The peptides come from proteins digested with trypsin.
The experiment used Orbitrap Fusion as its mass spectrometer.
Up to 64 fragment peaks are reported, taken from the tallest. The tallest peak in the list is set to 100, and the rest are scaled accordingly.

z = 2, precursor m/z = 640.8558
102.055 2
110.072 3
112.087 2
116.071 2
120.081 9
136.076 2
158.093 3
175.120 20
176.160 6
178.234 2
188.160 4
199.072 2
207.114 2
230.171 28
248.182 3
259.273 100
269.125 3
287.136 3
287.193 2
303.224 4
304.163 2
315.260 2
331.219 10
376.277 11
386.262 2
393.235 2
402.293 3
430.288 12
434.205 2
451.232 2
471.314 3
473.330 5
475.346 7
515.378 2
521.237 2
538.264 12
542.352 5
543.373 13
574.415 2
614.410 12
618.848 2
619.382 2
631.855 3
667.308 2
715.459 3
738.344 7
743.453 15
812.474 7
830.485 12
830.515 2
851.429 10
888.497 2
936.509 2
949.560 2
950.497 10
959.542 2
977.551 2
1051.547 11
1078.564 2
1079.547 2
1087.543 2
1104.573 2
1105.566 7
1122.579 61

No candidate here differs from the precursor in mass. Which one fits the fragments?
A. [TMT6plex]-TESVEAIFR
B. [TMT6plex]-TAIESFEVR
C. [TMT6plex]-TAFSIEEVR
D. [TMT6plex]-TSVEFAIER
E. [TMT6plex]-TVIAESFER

E, which is [TMT6plex]-TVIAESFER. In terms of matched b and y ions, the counts are 4 for A, 3 for B, 3 for C, 5 for D and 15 for E.

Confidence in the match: 0.99
Peak annotations:
102.055 → E immonium
112.087 → R-NH3 immonium
120.081 → F immonium
158.093 → y1-NH3
175.120 → y1
230.171 → tag ion
287.136 → y2-NH3
303.224 → a1
304.163 → y2
331.219 → b1
402.293 → a2
430.288 → b2
434.205 → y3-NH3
451.232 → y3
515.378 → a3
521.237 → y4-NH3
538.264 → y4
543.373 → b3
614.410 → b4
631.855 → p-H2O++
667.308 → y5
715.459 → a5
738.344 → y6
743.453 → b5
812.474 → b6-H2O
830.485 → b6
851.429 → y7
949.560 → a7
950.497 → y8
959.542 → b7-H2O
977.551 → b7